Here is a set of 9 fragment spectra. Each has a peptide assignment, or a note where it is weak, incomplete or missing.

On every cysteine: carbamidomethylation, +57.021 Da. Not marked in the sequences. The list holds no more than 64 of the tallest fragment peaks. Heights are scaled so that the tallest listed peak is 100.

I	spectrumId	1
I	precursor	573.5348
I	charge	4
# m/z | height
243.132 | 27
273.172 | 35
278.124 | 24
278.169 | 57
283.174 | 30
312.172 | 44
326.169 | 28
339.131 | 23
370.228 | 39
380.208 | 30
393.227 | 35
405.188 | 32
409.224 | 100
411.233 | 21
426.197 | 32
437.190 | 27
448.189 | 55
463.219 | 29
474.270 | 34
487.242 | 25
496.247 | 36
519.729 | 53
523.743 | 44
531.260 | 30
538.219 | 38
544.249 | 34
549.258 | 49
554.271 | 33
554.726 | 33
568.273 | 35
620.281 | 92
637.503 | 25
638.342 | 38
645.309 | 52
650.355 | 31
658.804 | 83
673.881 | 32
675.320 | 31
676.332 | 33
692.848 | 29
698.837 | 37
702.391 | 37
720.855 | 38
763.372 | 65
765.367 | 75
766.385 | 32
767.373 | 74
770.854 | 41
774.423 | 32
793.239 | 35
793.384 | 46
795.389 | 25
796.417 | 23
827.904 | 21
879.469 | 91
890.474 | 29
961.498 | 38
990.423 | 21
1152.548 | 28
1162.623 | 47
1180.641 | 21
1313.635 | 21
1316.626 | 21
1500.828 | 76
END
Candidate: ELT(-18.01)ELFHHYYPIEIDPHR - speculative, 25%; else ELTE(-18.01)LFHHYYPIEIDPHR - speculative, 10%
Annotation (top candidate): 243.132 = b2; 312.172 = y2; 326.169 = b3; 409.224 = y3; 763.372 = b12++; 766.385 = y6; 827.904 = b13++; 879.469 = y7; 1152.548 = b9

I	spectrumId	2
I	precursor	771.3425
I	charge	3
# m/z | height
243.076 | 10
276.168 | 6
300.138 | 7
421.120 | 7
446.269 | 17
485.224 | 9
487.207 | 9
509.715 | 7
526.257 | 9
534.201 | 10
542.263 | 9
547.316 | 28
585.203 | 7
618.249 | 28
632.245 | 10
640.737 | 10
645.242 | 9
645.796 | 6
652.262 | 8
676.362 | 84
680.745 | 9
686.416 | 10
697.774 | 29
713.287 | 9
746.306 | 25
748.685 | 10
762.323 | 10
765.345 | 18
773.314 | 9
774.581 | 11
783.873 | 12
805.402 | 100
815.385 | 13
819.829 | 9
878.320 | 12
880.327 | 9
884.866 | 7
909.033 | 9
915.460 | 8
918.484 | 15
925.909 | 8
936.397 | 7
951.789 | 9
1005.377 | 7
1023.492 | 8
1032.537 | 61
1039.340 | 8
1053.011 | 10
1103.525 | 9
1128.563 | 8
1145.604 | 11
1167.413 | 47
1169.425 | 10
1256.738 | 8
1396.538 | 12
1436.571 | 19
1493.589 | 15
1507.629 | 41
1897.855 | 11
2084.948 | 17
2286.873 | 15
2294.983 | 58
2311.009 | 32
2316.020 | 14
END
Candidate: AGKDDMEMCELNLEETGLTR - firm, 99%
Theoretical neutral mass: 2311.0130 Da
Share of listed intensity explained: 49%
Bonds covered: 10 of 19
Annotation: 276.168 = y2; 421.120 = EMC internal; 446.269 = y4; 487.207 = b5; 534.201 = MCEL internal; 547.316 = y5; 618.249 = b6; 632.245 = b11-NH3++; 676.362 = y6; 697.774 = b12++; 765.345 = p-H2O+++; 805.402 = y7; 918.484 = y8; 1032.537 = y9; 1145.604 = y10; 1167.413 = b10; 1507.629 = b13

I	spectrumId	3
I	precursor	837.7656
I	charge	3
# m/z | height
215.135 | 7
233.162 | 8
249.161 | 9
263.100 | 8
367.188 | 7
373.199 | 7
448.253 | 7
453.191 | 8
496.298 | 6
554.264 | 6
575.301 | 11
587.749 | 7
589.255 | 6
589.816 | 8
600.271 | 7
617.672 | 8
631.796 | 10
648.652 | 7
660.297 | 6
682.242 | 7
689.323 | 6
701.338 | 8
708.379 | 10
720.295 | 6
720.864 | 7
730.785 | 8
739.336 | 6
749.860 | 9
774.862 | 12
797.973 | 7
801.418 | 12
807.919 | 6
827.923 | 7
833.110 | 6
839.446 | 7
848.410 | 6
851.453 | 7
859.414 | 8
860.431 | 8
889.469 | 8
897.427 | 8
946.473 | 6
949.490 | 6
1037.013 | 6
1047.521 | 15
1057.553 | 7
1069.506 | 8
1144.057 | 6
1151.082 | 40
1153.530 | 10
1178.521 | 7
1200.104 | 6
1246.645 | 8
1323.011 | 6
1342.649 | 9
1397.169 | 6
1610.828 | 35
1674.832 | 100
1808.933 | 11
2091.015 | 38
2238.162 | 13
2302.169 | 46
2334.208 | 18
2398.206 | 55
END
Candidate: LPPLPVTP(+15.99)GMEGAGVVVAVGEGVGDR plus a sodium ion in place of a proton (+21.982 Da), site not determined - speculative, 35%; else LPSSVKYPTPEYFTAQFSRHR - speculative, 15%; else LPPLPVTPGM(+15.99)EGAGVVVAVGEGVGDR plus a sodium ion in place of a proton (+21.982 Da), site not determined - speculative, 5%
Annotation (top candidate): 689.323 = y7; 897.427 = y19++; 1037.013 = y22-H2O++; 1151.082 = y24++; 2091.015 = y22; 2398.206 = y25

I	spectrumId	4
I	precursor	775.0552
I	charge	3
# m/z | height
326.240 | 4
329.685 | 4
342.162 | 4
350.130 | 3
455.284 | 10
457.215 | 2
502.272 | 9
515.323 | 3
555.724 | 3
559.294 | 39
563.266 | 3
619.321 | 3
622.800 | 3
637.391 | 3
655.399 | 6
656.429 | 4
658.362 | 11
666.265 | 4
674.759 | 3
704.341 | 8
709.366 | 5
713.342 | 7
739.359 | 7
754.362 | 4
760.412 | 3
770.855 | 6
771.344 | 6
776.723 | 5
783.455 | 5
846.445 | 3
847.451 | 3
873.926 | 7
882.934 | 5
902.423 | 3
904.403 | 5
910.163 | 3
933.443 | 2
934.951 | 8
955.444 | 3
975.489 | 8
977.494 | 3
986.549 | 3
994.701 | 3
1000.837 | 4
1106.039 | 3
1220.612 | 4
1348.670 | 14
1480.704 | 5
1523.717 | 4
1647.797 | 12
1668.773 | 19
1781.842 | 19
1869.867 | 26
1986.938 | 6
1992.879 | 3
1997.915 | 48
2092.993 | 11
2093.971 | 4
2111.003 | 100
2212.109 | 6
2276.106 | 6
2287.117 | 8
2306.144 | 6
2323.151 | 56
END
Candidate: IVLESLQDTQAQESTVGGGVNR with a sodium ion in place of a proton (+21.982 Da); the site is not settled - good, 90%
Annotation: 326.240 = b3; 329.685 = y7++; 455.284 = b4; 502.272 = y5; 559.294 = y6; 637.391 = b6-H2O; 655.399 = b6; 658.362 = y7; 704.341 = y20+++; 770.855 = y15++; 783.455 = b7; 846.445 = y9; 847.451 = y9 13C; 934.951 = y18++; 975.489 = y10; 1220.612 = b11; 1348.670 = b12; 1647.797 = b15-H2O; 1668.773 = y16; 1781.842 = y17; 1997.915 = y19; 2092.993 = y20-H2O; 2093.971 = y20-NH3; 2111.003 = y20; 2323.151 = p

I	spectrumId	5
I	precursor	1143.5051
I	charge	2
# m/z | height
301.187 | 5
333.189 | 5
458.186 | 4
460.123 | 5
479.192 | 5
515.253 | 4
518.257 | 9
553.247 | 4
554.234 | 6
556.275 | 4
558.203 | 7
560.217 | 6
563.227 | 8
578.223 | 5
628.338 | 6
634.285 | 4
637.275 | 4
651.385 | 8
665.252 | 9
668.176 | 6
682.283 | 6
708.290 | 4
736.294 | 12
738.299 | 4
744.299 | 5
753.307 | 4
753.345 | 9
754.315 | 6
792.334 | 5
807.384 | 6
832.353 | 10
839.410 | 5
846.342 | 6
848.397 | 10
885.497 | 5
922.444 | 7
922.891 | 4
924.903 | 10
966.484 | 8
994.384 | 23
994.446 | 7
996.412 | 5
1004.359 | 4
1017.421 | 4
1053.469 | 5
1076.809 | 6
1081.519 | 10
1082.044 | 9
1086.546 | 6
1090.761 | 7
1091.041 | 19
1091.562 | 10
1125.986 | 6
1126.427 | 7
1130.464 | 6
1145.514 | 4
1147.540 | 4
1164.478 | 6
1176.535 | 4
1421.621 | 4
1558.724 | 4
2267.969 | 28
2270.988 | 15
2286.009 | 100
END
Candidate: QFYDQALQQAVMDDDAN(+0.98)NAK - speculative, 25%; else QFYDQALQQAVMDDDANN(+0.98)AK - speculative, 15%
Annotation (top candidate): 518.257 = y5; 554.234 = b4; 665.252 = b5-NH3; 682.283 = b5; 736.294 = b6-NH3; 753.307 = b6; 848.397 = b7-H2O; 994.384 = y9; 994.446 = b8; 1164.478 = y11; 1176.535 = b10-NH3; 2286.009 = p

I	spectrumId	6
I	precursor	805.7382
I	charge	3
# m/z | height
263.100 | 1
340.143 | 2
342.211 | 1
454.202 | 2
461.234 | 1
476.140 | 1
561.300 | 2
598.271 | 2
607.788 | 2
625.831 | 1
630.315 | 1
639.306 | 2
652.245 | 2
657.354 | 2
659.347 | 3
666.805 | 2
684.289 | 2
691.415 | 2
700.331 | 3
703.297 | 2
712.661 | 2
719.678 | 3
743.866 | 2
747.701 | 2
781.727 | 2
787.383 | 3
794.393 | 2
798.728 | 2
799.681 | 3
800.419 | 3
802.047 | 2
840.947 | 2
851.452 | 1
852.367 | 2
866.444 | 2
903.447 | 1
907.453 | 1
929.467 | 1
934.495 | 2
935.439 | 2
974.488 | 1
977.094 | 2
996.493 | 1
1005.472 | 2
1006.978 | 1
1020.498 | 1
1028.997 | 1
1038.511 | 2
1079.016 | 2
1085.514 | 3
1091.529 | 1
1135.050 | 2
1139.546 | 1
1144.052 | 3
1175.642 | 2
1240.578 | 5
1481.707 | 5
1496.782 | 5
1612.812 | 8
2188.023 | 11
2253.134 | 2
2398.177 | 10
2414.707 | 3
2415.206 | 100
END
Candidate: KVNESTQNW(+15.99)HQLENIGNFIK - fair, 65%
Annotation: 342.211 = b3; 561.300 = y5-NH3; 659.347 = b6; 691.415 = y6; 787.383 = b7; 929.467 = y15++; 934.495 = y8; 1028.997 = y17-NH3++; 1085.514 = b9-H2O; 1135.050 = b19++; 1144.052 = y19++; 1175.642 = y10; 1240.578 = b10; 1481.707 = b12; 1496.782 = y12-H2O; 2188.023 = y18; 2415.206 = p

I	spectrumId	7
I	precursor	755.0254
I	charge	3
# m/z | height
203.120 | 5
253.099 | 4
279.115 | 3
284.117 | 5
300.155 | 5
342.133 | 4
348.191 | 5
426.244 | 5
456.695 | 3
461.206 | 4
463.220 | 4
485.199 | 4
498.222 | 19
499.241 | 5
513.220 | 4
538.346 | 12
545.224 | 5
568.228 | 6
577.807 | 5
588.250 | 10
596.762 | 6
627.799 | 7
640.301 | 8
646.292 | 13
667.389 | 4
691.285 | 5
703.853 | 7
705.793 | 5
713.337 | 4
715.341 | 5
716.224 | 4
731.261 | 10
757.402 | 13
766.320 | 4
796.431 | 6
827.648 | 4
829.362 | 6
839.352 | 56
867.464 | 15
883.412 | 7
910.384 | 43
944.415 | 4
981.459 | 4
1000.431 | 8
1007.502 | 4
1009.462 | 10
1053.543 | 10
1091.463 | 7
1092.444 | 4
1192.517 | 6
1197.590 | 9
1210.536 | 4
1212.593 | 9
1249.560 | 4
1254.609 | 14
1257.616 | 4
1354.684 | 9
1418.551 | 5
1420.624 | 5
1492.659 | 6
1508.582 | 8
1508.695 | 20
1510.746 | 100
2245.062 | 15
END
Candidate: REPDPEDAVGGSGEAEEHLIR - firm, 99%
Theoretical neutral mass: 2262.0513 Da
Share of listed intensity explained: 39%
Bonds covered: 10 of 20
Annotation: 498.222 = b4; 538.346 = y4; 596.762 = b12-H2O++; 627.799 = y12++; 667.389 = y5; 703.853 = y14-H2O++; 796.431 = y6; 839.352 = b7; 867.464 = y7; 883.412 = y17++; 910.384 = b8; 981.459 = a9; 1009.462 = b9; 1053.543 = y9; 1192.517 = b12-H2O; 1197.590 = y11; 1210.536 = b12; 1249.560 = b13-H2O; 1254.609 = y12

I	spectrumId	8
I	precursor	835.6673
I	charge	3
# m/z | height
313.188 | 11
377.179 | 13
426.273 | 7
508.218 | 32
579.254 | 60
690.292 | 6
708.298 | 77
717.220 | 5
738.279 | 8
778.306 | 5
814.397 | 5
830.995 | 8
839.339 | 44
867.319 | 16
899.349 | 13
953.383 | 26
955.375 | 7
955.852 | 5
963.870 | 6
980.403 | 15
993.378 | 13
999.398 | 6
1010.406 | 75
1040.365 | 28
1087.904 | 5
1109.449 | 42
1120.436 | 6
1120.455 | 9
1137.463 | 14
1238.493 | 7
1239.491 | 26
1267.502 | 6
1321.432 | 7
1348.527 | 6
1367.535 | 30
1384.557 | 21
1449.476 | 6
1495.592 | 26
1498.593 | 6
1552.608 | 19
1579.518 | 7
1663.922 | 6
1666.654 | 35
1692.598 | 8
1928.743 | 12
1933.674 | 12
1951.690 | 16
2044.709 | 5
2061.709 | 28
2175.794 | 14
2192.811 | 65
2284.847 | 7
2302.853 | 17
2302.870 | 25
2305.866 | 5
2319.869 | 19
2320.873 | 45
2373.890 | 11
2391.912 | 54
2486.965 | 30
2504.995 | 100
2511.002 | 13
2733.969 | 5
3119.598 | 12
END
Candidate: IAQLEEELEEEQGNM(+15.99)EAMSDR with a calcium ion in place of two protons (+37.947 Da) (unlocalised) - good, 90%
Annotation: 313.188 = b3; 377.179 = y3; 426.273 = b4; 508.218 = y4; 579.254 = y5; 690.292 = y6-H2O; 708.298 = y6; 1040.365 = y17++; 1087.904 = y18-H2O++; 1321.432 = y11; 1579.518 = y13; 1692.598 = y14; 1933.674 = y16-NH3; 2061.709 = y17-H2O; 2175.794 = y18-NH3; 2192.811 = y18; 2302.870 = y19-H2O; 2320.873 = y19; 2373.890 = y20-H2O; 2391.912 = y20; 2504.995 = p

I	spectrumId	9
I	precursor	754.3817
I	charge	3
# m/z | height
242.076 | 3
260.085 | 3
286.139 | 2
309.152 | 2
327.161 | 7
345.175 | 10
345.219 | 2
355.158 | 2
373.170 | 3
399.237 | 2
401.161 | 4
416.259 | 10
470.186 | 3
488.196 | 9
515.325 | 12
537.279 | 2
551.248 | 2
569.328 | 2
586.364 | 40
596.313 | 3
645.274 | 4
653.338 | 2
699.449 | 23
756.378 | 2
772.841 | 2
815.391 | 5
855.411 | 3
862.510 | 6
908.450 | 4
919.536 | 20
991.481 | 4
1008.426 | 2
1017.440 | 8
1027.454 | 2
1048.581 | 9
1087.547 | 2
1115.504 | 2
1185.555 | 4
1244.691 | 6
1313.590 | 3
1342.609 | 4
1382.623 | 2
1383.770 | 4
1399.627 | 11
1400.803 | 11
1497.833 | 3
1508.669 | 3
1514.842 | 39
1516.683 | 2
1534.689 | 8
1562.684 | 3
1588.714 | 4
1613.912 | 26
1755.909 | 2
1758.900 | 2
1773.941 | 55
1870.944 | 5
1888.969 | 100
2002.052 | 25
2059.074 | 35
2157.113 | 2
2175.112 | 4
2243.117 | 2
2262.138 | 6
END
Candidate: SN(+0.98)GLDCVNRPVEGYLAVAAVR - firm, 98%
Theoretical neutral mass: 2260.1270 Da
Share of listed intensity explained: 86%
Bonds covered: 17 of 20
Annotation: 242.076 = b3-H2O; 260.085 = b3; 286.139 = N(+0.98)GL internal; 345.175 = a4; 345.219 = y3; 355.158 = b4-H2O; 373.170 = b4; 399.237 = y4-NH3; 416.259 = y4; 470.186 = b5-H2O; 488.196 = b5; 515.325 = y5; 586.364 = y6; 699.449 = y7; 772.841 = b14-H2O++; 862.510 = y8; 919.536 = y9; 1017.440 = b9; 1048.581 = y10; 1087.547 = y20++; 1244.691 = y12; 1342.609 = b12; 1383.770 = y13-NH3; 1399.627 = b13; 1400.803 = y13; 1497.833 = y14-NH3; 1514.842 = y14; 1534.689 = a14; 1562.684 = b14; 1613.912 = y15; 1755.909 = y16-H2O; 1773.941 = y16; 1870.944 = y17-H2O; 1888.969 = y17; 2002.052 = y18; 2059.074 = y19

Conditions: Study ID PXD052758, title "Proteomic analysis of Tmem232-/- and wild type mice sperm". The sample under study is from Mus musculus. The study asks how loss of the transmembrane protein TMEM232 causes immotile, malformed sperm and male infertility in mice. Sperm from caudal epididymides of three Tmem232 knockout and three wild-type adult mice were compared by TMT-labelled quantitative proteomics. The peptides result from digestion with trypsin. MS instrument: timsTOF Pro. Note that fragments of known charge are reported as if singly charged.